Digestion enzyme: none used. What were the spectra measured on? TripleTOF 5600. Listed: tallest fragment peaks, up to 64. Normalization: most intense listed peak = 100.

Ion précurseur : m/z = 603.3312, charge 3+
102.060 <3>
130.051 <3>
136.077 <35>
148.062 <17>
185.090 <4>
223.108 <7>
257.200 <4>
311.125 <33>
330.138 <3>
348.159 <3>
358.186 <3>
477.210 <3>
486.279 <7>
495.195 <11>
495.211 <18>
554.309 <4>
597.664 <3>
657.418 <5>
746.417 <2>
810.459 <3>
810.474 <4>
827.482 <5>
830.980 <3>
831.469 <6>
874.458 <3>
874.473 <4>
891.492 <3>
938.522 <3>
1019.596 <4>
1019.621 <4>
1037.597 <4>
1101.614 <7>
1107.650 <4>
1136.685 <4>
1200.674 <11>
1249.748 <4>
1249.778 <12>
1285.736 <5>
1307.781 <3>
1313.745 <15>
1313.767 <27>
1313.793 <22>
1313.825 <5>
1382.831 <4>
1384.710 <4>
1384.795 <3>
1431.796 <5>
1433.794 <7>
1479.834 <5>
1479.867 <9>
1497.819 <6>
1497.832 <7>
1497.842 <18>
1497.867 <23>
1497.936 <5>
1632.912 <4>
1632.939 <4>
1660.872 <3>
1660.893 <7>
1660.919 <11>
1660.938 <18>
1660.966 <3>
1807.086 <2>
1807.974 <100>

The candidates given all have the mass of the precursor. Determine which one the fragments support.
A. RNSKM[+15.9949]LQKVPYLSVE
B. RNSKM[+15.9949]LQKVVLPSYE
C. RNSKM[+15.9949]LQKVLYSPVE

Option B. Matching the b and y ions to the spectrum gives 9 for A, 14 for B and 9 for C.

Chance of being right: 99%
Identified fragments: 148.062: y1, 311.125: y2, 495.211: y4, 136.077: b2++, 358.186: b3, 486.279: b4, 746.417: b6, 874.458: b7, 1101.614: b9, 1200.674: b10, 1313.767: b11, 1497.867: b13, 1660.919: b14, 830.980: b14++, 130.051: y1-H2O, 477.210: y4-H2O, 1433.794: y12-NH3, 810.459: b7-CH4SO, 1136.685: b10-CH4SO, 1249.778: b11-CH4SO, 1479.834: b13-H2O, 1632.939: a14, 597.664: parent-NH3+++, 1807.974: parent, 348.159: internal PSY